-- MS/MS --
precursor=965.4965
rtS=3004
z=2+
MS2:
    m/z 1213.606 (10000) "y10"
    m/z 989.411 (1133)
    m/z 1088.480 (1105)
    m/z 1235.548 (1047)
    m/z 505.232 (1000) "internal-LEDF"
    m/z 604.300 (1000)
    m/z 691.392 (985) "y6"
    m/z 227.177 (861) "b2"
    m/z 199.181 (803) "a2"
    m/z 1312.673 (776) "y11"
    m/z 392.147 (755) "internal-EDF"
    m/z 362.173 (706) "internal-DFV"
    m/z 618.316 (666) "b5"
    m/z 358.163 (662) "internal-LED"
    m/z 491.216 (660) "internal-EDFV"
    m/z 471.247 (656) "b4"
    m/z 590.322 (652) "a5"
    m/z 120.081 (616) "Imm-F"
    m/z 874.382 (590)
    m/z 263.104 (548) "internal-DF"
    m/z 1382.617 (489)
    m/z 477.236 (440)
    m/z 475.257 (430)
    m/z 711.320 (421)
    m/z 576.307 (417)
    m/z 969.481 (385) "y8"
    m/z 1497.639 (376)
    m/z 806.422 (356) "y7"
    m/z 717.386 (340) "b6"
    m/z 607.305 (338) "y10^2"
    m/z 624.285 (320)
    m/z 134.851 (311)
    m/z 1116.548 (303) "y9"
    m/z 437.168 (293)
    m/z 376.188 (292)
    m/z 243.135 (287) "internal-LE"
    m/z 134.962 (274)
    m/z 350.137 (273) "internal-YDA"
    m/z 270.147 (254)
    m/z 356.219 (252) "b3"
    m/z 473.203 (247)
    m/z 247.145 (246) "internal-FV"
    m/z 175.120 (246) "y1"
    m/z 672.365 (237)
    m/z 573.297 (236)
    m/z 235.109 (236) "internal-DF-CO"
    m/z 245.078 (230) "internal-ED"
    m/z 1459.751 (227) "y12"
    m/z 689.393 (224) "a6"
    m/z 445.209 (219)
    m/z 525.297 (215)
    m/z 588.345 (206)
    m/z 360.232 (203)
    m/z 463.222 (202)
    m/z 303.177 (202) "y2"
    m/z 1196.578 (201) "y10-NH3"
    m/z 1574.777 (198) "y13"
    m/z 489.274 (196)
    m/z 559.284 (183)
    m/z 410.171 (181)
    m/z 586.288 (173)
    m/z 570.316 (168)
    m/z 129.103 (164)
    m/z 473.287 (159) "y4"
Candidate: ILEDFVPFYDAFAVQR
Certainty: high, 99%
Molecular formula: C93H132N20O25 | Share of listed intensity explained: 68% | Backbone bonds with an ion: 12 of 15 | Source protein: Glutamyl-tRNA(Gln) amidotransferase subunit A (gatA, Q72DX1) | Species: Nitratidesulfovibrio vulgaris | Measured neutral mass: 1928.978 Da
Looks chimeric with: ISSFDFFVDYSGSMAMK, charge 2, m/z 966.44; its peaks: 624.285 [y6]; 711.320 [y7]; 874.382 [y8]; 989.411 [y9]; 1088.480 [y10]; 1235.548 [y11]; 1382.617 [y12]; 1497.639 [y13]

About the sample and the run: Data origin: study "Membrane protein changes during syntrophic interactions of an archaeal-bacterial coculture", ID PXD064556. The study's record names Nitratidesulfovibrio vulgaris str. Hildenborough and Methanococcus maripaludis S2. Recorded for this sample: material: whole cells; medium: CCMA medium, anaerobic, 37 °C; time: stationary phase. Proteins were proteolysed with trypsin. Spectra were recorded on Orbitrap Exploris 480 using HCD fragmentation.